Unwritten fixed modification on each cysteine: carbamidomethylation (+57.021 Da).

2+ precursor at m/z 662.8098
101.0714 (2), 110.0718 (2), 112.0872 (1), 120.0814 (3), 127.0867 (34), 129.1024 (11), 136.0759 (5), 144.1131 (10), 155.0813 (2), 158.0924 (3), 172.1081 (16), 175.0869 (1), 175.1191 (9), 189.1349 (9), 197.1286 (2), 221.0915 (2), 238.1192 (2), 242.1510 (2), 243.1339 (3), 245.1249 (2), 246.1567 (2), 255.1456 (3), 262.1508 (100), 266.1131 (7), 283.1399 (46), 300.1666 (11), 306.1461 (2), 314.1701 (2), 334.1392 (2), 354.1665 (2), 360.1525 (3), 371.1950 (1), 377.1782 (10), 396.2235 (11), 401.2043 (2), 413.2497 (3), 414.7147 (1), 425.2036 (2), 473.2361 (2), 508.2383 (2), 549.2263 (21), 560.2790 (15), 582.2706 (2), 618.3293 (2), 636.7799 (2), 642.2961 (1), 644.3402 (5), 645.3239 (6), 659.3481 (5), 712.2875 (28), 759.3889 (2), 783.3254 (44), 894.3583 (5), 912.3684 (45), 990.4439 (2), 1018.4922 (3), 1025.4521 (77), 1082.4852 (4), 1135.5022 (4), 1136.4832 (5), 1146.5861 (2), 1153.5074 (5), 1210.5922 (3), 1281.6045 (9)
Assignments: imm(Q) at 101.0714, imm(R-NH3) at 112.0872, imm(Y) at 136.0759, a_1 at 144.1131, y_1-NH3 at 158.0924, y_1 at 175.1191, int YG at 221.0915, int QL at 242.1510, int LE at 243.1339, y_2-NH3 at 245.1249, y_2 at 262.1508, y_5-H2O^2 at 266.1131, b_2-NH3 at 283.1399, b_2 at 300.1666, int LEA at 314.1701, y_3-NH3 at 360.1525, int QLE at 371.1950, y_3 at 377.1782, b_3-NH3 at 396.2235, b_3 at 413.2497, y_5 at 549.2263, y_6 at 712.2875, y_7 at 783.3254, y_8-H2O at 894.3583, y_8 at 912.3684, y_9 at 1025.4521, y_10-H2O at 1135.5022, y_10-NH3 at 1136.4832, y_10 at 1153.5074
Ranking:
1) K(+43.01)QLEAYGDDSR | moderate
2) (+43.01)-KQLEAYGDDSR | very weak
The doubt is over which residue is modified.
Source protein: Methylenetetrahydrofolate reductase (metF, A0A069Q923); Species: Pseudomonas aeruginosa; Observed mass: 1323.605 Da

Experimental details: Species sampled: Pseudomonas aeruginosa BWHPSA046. The sample: strain: PAO1; material: total cell lysate; extract: streptavidin enrichment of desthiobiotin-clicked proteins. The digesting enzyme was trypsin. MS/MS acquired on Q Exactive Plus. Where isotope peaks gave a fragment's charge, it was converted to its singly charged m/z.